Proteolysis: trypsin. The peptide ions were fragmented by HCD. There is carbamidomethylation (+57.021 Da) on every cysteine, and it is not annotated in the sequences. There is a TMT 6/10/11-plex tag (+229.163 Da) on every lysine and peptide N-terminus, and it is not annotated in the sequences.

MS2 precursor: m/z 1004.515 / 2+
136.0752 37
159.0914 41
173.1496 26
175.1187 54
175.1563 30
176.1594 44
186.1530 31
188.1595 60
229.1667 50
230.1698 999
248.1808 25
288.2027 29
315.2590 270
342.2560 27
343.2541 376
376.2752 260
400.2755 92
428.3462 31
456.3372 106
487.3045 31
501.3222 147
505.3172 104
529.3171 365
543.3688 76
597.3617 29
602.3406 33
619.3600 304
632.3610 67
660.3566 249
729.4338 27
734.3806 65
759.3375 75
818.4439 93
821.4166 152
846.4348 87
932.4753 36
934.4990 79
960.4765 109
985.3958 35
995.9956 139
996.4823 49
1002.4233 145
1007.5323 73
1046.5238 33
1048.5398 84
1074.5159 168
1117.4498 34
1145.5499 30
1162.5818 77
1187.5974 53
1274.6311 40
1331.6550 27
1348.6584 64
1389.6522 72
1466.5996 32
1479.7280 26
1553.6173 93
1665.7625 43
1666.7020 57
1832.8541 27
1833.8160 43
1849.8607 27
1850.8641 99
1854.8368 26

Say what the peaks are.
376.2752 is y1 +K, 505.3172 is y2 +E, 619.3600 is y3 +N, 734.3806 is y4 +D, 821.4166 is y5 +S, 934.4990 is y6 +L, 1048.5398 is y7 +N, 1162.5818 is y8 +N, 1348.6584 is y9 +W, 1665.7625 is y12 +GEM, 343.2541 is b1 +L, 400.2755 is b2 +G, 529.3171 is b3 +E, 660.3566 is b4 +M, 846.4348 is b5 +W, 960.4765 is b6 +N, 1074.5159 is b7 +N, 1187.5974 is b8 +L, 1274.6311 is b9 +S, 1389.6522 is b10 +D, 487.3045 is y2-H2O, 602.3406 is y3-NH3, 1145.5499 is y8-NH3, 1331.6550 is y9-NH3, 315.2590 is a1, 501.3222 is a3, 632.3610 is a4, 818.4439 is a5, 932.4753 is a6, 1046.5238 is a7, 995.9956 is precursor-NH3 2+, 159.0914 is W immonium, 230.1698 is whole tag

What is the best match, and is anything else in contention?
LGEMWNNLSDNEK (confident)
Apparently also in the isolation window: LISWYDNEYGYSNR [z=2] - 175.1187 is y1, 456.3372 is b2, 543.3688 is b3, 759.3375 is y6, 1002.4233 is y8, 1007.5323 is b6, 1117.4498 is y9, 1466.5996 is y11, 1553.6173 is y12, 1666.7020 is y13